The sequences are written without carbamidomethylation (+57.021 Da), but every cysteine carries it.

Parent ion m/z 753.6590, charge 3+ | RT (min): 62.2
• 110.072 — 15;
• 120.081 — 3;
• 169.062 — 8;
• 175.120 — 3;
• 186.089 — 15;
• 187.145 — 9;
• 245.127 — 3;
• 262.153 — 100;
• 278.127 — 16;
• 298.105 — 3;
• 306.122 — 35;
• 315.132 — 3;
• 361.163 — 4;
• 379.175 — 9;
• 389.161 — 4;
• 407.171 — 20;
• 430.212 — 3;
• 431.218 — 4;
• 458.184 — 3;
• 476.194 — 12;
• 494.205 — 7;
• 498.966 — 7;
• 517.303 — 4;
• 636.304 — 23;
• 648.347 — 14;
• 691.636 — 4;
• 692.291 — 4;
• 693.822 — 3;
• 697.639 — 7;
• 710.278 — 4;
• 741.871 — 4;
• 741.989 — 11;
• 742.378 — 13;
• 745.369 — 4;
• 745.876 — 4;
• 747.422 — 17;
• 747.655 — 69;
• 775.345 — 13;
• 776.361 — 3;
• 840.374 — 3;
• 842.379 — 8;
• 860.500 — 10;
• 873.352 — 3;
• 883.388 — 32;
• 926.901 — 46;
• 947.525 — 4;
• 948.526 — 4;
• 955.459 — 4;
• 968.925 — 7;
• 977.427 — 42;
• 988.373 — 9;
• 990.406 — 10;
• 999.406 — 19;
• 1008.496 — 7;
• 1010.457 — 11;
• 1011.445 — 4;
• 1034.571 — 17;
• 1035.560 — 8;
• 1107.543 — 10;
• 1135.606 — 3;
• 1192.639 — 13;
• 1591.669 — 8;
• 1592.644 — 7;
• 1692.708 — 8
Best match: [-17.0265]-QGHTSSEYDMLREMFSDSR (firm, 99%)
Mods: cyclisation to pyroglutamate on the N-terminus
Calculated monoisotopic mass: 2257.9368 Da
Error: +8.1 ppm
Intensity explained: 68%
Labelled peaks:
- 110.072: immonium H
- 120.081: immonium F
- 169.062: b2
- 175.120: y1
- 245.127: y2-NH3
- 262.153: y2
- 278.127: a3
- 306.122: b3
- 379.175: a4
- 389.161: b4-H2O
- 407.171: b4
- 476.194: b5-H2O
- 494.205: b5
- 636.304: y10²⁺
- 693.822: y11²⁺
- 697.639: y17³⁺
- 710.278: b7
- 747.655: parent-H2O³⁺
- 775.345: y12²⁺
- 873.352: b8
- 883.388: y14²⁺
- 926.901: y15²⁺
- 968.925: y16-NH3²⁺
- 977.427: y16²⁺
- 988.373: b9
- 990.406: b17-H2O²⁺
- 999.406: b17²⁺
- 1010.457: y8-NH3

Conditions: organism=Homo sapiens. Protein digestion was performed with trypsin. Frag. method: HCD.